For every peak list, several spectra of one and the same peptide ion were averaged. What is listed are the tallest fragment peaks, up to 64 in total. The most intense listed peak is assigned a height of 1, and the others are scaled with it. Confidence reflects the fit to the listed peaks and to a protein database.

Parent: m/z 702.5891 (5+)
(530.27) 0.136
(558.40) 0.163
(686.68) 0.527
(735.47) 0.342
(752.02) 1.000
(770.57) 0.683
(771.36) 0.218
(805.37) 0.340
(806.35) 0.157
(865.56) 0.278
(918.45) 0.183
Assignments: y7+ = 805.37; y8+ +L = 918.45; y14++ = 770.57; b12++ = 752.02; b9-H2O++ = 558.40; y7+ 13C = 806.35
Sequence: QLRDKYVETQQLLLQIAGHKDILEGDPFLK - 60%

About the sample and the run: The specimen is from Zea mays. Peptide fragmentation: HCD. The fragment scans are low resolution (about ±0.5 m/z).